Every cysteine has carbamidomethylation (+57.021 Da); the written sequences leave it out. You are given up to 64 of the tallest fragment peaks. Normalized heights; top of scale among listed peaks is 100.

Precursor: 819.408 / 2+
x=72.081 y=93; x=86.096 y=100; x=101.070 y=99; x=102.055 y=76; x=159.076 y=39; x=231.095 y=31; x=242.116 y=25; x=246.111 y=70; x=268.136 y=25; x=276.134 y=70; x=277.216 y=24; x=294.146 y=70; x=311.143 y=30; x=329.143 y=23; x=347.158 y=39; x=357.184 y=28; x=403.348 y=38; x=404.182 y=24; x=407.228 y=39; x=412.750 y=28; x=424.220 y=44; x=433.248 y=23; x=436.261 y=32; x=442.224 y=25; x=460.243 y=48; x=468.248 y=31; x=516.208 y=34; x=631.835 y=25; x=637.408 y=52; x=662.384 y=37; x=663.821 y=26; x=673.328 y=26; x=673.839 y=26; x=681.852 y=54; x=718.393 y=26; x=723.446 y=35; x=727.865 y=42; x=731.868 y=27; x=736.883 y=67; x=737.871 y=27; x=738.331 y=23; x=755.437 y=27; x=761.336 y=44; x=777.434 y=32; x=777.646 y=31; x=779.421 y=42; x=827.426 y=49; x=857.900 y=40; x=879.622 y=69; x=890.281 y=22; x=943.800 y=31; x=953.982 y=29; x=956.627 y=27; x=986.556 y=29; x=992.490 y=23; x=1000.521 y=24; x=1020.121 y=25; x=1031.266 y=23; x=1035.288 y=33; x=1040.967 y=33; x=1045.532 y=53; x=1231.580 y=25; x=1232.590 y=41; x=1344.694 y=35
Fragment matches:
  72.081 immonium V
  86.096 immonium L/I
  101.070 immonium Q
  159.076 b2
  246.111 b3
  276.134 y2-H2O
  294.146 y2
  329.143 b4-H2O
  347.158 b4
  407.228 y3
  442.224 b5-H2O
  460.243 b5
  727.865 b13-H2O++
  731.868 y12-NH3++
  736.883 b13++
  761.336 b7
  992.490 y8
  1231.580 b11
  1344.694 b12
First choice: SASTLWDVQKDLQF, 99%
Mods: none
Formula: C74H112N18O24
Theoretical neutral mass: 1636.8097 Da
Cleavages seen: 9 of 13
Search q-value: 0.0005
Protein: L-lactate dehydrogenase (LDHC, A0A5F5PIH4)
Position in protein: 319-332
Protein's organism: Equus caballus
Measured neutral mass: 1636.801 Da

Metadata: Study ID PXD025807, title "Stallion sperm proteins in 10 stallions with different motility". This sample is of Equus caballus origin. Sample details: material: spermatozoa; method: reversed-phase UHPLC, positive ESI, Q-TOF, auto MS/MS, label-free. Protein cleavage by trypsin. Fragmentation technique: CID.